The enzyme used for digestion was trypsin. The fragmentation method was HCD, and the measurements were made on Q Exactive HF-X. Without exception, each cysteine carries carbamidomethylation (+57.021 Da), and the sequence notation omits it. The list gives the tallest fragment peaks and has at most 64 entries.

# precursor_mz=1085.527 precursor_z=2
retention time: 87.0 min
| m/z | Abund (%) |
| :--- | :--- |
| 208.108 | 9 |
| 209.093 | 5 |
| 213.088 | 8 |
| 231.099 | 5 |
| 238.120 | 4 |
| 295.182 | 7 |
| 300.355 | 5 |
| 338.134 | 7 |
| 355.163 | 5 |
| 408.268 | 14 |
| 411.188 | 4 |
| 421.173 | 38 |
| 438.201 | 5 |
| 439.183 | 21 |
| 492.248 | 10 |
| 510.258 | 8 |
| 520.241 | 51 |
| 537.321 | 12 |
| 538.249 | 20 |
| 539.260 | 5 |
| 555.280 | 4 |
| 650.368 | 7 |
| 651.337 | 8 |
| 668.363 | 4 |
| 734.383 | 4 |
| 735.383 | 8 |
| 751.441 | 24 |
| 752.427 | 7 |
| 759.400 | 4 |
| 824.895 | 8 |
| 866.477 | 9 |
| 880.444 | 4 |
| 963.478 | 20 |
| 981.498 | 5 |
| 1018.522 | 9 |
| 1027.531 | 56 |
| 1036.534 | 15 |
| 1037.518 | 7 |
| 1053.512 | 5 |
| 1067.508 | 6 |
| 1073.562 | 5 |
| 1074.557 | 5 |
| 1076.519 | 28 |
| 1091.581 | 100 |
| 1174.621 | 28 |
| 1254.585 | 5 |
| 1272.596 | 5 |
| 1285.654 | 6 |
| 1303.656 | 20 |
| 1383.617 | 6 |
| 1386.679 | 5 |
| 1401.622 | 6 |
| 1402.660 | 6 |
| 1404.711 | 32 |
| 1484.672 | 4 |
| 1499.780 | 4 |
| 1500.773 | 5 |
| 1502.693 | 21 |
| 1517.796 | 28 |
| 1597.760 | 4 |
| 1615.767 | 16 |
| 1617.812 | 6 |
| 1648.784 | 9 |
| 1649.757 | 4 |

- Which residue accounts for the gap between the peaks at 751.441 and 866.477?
  The spacing of 115.036 matches aspartate (D), whose residue mass is 115.027.

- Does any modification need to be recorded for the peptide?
  Yes, record phosphorylation on T9 and a heavy SILAC label on R18.

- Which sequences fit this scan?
  QPETVLTET[+79.9663]PQDTIELNR[+6.0201]
Confidence: 99%

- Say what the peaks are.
  295.182 y2, 408.268 y3, 751.441 y6, 866.477 y7, 1091.581 y9, 1272.596 y10, 1502.693 y12, 1615.767 y13, 355.163 b3, 555.280 b5, 668.363 b6, 1073.562 y9-H2O, 1074.557 y9-NH3, 1174.621 y10-H3PO4, 1254.585 y10-H2O, 1303.656 y11-H3PO4, 1383.617 y11-H2O, 1404.711 y12-H3PO4, 1484.672 y12-H2O, 1517.796 y13-H3PO4, 1597.760 y13-H2O, 759.400 y13-H3PO4++, 208.108 b2-H2O, 209.093 b2-NH3, 338.134 b3-NH3, 438.201 b4-H2O, 439.183 b4-NH3, 538.249 b5-NH3, 651.337 b6-NH3, 880.444 b8-H2O, 981.498 b9-H3PO4, 1036.534 precursor-H3PO4++, 1076.519 precursor-H2O++, 213.088 internal ET-H2O, 231.099 internal ET

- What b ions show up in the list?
  b3, b5 and b6.